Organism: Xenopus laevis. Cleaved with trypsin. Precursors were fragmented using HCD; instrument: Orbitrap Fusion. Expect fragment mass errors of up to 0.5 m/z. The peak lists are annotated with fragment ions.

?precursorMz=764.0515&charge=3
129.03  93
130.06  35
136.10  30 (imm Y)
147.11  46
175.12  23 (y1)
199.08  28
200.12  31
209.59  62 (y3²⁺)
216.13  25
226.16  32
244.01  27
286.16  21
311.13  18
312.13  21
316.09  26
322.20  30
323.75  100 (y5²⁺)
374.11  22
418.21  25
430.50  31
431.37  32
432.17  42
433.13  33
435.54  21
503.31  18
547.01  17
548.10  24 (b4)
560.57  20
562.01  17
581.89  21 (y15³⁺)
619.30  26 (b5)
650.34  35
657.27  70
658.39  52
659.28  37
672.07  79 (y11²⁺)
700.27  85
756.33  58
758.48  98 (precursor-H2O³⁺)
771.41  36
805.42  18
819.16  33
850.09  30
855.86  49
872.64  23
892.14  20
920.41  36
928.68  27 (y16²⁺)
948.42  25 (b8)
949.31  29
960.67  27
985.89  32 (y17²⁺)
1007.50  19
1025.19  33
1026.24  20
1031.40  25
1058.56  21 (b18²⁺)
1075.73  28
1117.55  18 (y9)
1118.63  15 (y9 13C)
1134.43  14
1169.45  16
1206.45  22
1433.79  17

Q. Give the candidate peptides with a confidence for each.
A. YRDLAESLPQQEVDLDSRR [confident]

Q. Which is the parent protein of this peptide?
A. Mini-chromosome maintenance complex-binding protein (mcmbp, Q7ZYP6), residues 102 to 120; the same sequence is also encoded elsewhere (other genes: 2).

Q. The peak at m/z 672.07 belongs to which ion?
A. The peak at m/z 672.07 belongs to y11²⁺, i.e. the last 11 residues (PQQEVDLDSRR), charge 2+.